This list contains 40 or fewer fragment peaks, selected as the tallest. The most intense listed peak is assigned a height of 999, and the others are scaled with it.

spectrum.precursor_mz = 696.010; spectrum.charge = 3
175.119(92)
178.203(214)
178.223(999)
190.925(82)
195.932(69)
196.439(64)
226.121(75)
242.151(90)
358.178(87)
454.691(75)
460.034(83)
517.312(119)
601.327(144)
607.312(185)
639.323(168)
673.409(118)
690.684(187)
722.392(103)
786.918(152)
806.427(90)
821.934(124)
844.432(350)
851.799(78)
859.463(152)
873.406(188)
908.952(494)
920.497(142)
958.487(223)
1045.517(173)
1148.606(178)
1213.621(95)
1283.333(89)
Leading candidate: AAK[+114.0429]SADGSAPAGEGEGVTLQR (90%)
Mods: a diglycine remnant of ubiquitin on K3 | Formula: C84H140N28O34 | Calculated monoisotopic mass: 2085.0087 Da | Bonds covered: 7 of 20 | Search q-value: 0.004 | Protein match: Large neutral amino acids transporter small subunit 1 (SLC7A5, Q01650) | Location: 28-48 | Protein's organism: Homo sapiens | Stretches of unproven order: A1-G7, S8-A9, P10-A11, G12-E13, G14-E15, G16-V17, T18-Q20
Fragment matches:
175.119	y1
226.121	int. PAG
358.178	b7++
517.312	y4
607.312	y12++
673.409	y6
859.463	y8
873.406	b9
1045.517	y10
1213.621	y12

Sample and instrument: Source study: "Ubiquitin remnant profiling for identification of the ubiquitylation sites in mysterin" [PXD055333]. The sample comes from Homo sapiens. Sample conditions: strain: HEK293T; material: cells; genotype: mysterin wild type overexpression; extract: K-ε-GG ubiquitin remnant peptide enrichment. Protease: trypsin. Acquisition details: instrument Orbitrap Fusion Lumos, fragmentation HCD.